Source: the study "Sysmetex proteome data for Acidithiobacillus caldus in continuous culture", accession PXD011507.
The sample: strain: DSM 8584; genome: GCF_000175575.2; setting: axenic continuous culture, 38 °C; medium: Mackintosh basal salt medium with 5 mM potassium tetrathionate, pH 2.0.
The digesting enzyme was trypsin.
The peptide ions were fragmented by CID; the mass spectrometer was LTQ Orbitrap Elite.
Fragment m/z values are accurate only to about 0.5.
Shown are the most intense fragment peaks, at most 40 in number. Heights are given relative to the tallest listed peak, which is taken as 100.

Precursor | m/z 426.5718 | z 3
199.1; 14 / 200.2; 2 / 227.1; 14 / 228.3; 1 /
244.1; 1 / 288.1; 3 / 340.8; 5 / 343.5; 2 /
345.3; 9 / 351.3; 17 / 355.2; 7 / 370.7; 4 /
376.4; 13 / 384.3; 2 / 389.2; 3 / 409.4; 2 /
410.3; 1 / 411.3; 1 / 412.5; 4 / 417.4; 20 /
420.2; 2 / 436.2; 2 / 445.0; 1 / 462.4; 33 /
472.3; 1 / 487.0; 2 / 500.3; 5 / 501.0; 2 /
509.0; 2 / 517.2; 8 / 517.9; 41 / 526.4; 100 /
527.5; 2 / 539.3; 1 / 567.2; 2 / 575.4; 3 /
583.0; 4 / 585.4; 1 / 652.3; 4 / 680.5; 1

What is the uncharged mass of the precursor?
Using (m/z − 1.00728) × 3, the mass is 1276.694 Da.

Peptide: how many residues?
It has 12 residues.

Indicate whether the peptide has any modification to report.
No modifications to list.

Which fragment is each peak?
ion	m/z
y6 2+	340.8
y7 2+	376.4
y9 2+	462.4
y10 2+	526.4
y10 3+	351.3
y11 2+	583.0
b2	227.1
b3	355.2
a2	199.1
b10 2+ or y10-H2O 2+	517.2

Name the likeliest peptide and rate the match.
LIQGDAPSLHAR
Confidence: confident, 99%

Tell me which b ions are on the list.
b2 and b3.

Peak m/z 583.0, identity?
At m/z 583.0 the ion is y11 2+, which denotes the last 11 residues (IQGDAPSLHAR), charge 2+.

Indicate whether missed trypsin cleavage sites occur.
No missed cleavages.